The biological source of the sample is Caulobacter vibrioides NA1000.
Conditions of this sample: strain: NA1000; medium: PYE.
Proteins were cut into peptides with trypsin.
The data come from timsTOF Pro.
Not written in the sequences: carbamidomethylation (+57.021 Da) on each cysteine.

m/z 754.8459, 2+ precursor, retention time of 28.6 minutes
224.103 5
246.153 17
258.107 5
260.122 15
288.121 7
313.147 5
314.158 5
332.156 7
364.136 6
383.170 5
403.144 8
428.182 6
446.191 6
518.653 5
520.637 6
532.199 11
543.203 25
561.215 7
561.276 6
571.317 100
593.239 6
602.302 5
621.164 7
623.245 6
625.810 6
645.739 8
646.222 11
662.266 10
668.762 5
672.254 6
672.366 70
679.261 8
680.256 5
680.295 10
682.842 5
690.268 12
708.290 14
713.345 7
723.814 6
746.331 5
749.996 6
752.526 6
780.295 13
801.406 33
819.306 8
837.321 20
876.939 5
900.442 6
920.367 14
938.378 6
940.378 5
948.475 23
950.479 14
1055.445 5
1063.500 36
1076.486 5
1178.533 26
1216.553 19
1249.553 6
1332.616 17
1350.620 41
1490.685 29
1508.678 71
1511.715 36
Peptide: SATADDFETPIDAR
P(correct): 0.99
Lower-ranked matches: none close
Modifications: none
Elemental formula: C63H97N17O26
Calculated monoisotopic mass: 1507.6791 Da
Explained intensity: 65%
Peptide ends: one end was not made by the enzyme
Order not shown by the fragments: S1-A2, P10-D12, A13-R14
Labelled peaks: 246.153 = y2 | 260.122 = b3 | 288.121 = int(TAD) | 313.147 = b4-H2O | 403.144 = int(TADD) | 428.182 = b5-H2O | 446.191 = b5 | 543.203 = b6-H2O | 561.215 = b6 | 571.317 = y5 | 672.366 = y6 | 690.268 = b7-H2O | 708.290 = b7 | 746.331 = p-NH3^2+ | 801.406 = y7 | 819.306 = b8-H2O | 837.321 = b8 | 920.367 = b9-H2O | 938.378 = b9 | 948.475 = y8 | 1063.500 = y9 | 1178.533 = y10 | 1249.553 = y11 | 1332.616 = y12-H2O | 1350.620 = y12 | 1508.678 = p